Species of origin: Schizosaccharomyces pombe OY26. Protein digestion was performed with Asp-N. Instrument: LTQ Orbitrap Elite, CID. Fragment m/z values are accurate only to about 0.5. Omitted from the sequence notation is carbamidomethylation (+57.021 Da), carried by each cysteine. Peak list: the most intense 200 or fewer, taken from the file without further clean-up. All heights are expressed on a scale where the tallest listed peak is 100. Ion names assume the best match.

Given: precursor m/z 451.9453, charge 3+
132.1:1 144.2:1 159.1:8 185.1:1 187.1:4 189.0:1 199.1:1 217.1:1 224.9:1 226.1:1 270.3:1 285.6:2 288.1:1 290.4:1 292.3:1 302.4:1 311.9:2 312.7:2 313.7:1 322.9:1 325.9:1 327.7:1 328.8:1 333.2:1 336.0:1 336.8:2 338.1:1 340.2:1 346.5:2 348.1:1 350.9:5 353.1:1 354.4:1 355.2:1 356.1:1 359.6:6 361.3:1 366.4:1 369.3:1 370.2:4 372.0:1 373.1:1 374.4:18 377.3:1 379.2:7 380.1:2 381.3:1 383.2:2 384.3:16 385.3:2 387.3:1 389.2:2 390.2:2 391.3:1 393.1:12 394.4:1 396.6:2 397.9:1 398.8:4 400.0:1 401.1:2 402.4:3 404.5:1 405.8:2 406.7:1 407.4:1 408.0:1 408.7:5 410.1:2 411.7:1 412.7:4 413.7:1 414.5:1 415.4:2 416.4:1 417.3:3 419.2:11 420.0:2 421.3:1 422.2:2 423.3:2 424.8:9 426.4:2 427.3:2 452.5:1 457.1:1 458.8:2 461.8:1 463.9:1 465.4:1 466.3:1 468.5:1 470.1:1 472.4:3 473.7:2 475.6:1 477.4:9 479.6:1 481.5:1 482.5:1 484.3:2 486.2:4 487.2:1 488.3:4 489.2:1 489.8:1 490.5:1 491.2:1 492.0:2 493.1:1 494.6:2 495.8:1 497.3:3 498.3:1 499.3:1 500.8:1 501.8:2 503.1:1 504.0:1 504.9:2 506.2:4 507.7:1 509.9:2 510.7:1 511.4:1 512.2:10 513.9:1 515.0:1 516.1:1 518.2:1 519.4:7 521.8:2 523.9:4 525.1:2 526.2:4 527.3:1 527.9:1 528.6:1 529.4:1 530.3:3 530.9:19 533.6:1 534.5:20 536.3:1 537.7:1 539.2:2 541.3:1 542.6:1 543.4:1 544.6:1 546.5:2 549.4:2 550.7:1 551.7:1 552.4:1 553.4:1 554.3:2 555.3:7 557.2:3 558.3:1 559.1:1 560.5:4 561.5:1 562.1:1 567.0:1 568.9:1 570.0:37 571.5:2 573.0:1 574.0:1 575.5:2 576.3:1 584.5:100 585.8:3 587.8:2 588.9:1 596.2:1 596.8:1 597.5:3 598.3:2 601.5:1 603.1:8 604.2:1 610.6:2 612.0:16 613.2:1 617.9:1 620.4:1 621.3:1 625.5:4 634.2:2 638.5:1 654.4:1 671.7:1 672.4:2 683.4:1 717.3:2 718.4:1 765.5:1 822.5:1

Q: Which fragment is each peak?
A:
477.4: y9++
584.5: y11++ +TL
187.1: b2 +SV
612.0: b12++
383.2: b4-H2O
603.1: b12-H2O++
159.1: a2

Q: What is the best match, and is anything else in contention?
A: SVTLGPKGRNVLI, 0.99

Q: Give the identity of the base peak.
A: The peak at m/z 584.5 is assigned to y11++, which represents the last 11 residues (TLGPKGRNVLI), charge 2+.

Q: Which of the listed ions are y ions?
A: y9 and y11.

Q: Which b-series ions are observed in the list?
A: b2 and b12.

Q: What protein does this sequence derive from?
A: Heat shock protein 60, mitochondrial (hsp60, Q09864), residues 59 to 71.